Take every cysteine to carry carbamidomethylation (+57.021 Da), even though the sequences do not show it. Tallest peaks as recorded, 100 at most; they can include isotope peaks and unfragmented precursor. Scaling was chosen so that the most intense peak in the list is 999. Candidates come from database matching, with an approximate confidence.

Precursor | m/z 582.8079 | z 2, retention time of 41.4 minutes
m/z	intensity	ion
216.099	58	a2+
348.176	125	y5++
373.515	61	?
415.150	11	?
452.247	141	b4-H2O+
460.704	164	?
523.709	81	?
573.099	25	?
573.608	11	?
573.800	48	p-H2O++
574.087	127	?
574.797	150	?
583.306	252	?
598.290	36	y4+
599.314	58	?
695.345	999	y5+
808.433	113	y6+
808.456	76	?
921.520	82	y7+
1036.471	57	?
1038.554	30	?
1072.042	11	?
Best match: QDILPEFFR
Assignment confidence: 99%
Mods: none | Monoisotopic mass: 1163.5975 Da | Precursor mass error: +3.2 ppm | Bonds covered: 4 of 8 | Measured neutral mass: 1163.601 Da

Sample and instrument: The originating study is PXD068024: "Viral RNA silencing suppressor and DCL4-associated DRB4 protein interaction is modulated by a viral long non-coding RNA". The material is from Nicotiana benthamiana. Agroinfiltrated leaves; biotin 200 µM for 6 h; RIPA lysis, desalting, streptavidin bead enrichment, on-bead trypsin digestion; nanoElute 2 with timsTOF Pro 2, DDA. Anti-Flag immunoprecipitation runs on Q Exactive Plus. Sample conditions: material: leaf; treatment: TurboID-EYFP-p14 (bait); extract: streptavidin enrichment of biotinylated proteins; dose: 200 µM biotin; time: 40 h post-infiltration plus 6 h biotin; method: timsTOF Pro 2, DDA. The protein sample was treated with trypsin for digestion.